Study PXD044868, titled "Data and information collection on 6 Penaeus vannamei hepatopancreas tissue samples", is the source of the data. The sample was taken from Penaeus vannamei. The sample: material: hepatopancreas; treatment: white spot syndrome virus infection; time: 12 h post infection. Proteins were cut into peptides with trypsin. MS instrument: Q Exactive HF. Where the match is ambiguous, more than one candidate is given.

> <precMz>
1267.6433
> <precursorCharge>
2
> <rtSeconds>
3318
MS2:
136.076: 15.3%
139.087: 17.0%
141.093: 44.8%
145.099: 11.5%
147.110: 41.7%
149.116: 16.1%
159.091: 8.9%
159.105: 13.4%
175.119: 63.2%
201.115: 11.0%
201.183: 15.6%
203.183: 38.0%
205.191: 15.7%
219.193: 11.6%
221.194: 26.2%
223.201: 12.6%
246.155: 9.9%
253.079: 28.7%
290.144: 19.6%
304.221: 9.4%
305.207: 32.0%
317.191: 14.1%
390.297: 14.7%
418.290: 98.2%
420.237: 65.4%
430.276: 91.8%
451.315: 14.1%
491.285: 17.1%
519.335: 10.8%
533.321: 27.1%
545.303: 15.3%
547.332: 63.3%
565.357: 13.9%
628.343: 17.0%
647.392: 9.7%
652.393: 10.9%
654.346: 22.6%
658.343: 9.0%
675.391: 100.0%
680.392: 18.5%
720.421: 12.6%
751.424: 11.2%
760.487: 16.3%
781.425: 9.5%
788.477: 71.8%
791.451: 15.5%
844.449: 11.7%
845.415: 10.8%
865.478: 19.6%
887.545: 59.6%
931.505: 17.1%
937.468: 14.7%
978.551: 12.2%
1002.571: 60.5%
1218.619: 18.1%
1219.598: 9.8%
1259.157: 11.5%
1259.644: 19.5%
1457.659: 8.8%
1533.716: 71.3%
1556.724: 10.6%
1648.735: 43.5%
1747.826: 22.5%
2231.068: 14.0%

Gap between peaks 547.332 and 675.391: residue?
The spacing of 128.059 matches glutamine (Q), whose residue mass is 128.059.

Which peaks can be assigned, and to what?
{"y1": 175.119, "y2": 246.155, "y3": 317.191, "y4": 430.276, "y5": 545.303, "y8": 931.505, "y11": 1218.619, "y14": 1533.716, "b1": 418.290, "b2": 547.332, "b3": 675.391, "b4": 788.477, "b5": 887.545, "a1": 390.297, "a2": 519.335, "a3": 647.392, "a4": 760.487, "precursor-NH3++": 1259.157, "imm(W)": 159.091}

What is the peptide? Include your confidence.
[iTRAQ8plex]-LEQIVNGEEGTESWLDIAAR [very high, 99%]

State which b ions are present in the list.
b1, b2, b3, b4 and b5.